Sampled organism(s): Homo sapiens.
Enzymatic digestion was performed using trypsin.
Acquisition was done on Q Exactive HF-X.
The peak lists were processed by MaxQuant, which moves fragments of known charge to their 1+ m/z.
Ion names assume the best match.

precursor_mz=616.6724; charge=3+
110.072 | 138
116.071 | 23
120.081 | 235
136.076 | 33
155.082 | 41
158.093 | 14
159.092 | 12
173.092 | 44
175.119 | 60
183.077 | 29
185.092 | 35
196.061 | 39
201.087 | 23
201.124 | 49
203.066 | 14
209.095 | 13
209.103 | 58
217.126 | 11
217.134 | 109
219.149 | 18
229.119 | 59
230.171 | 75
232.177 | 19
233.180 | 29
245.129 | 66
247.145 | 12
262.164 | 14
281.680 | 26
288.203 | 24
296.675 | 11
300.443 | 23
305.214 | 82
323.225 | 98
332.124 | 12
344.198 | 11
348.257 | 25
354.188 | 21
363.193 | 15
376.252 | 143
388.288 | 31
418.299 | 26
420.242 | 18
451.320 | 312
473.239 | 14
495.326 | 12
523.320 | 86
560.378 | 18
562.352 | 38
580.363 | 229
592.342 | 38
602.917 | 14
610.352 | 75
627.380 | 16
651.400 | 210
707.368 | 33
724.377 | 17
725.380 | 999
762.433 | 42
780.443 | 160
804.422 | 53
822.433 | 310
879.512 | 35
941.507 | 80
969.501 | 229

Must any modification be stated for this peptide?
Yes, the peptide has a TMTpro tag on the N-terminus and a TMTpro tag on K11.

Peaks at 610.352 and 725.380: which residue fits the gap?
Delta = 115.028; match: aspartate (D) (residue mass 115.027).

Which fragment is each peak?
y1 +K(tmtpro) 451.320
y2 +E 580.363
y3 +A 651.400
y4 +E 780.443
y5 +V 879.512
b1 +(tmtpro)-A 376.252
b2 +F 523.320
b3 +S 610.352
b4 +D 725.380
b5 +P 822.433
b6 +F 969.501
y2-H2O 562.352
y2-H2O^2 281.680
y4-H2O 762.433
b3-H2O 592.342
b4-H2O 707.368
b5-H2O 804.422
a1 348.257
a2 495.326
a6 941.507
int EA-CO 173.092
int EA-H2O 183.077
int EA 201.087
int VE-CO 201.124
int SD 203.066
int PF-CO 217.134
int FV-CO 219.149
int VE 229.119
int PF 245.129
int FV 247.145
int PFV 344.198
int PFVE 473.239
Imm-F 120.081
intact tag 305.214

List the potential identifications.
{"(tmtpro)-AFSDPFVEAEK(tmtpro)": 0.99}

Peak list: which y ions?
y1, y2, y3, y4 and y5.

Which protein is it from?
Heat shock 70 kDa protein 4 (HSPA4, P34932), residues 74 to 84.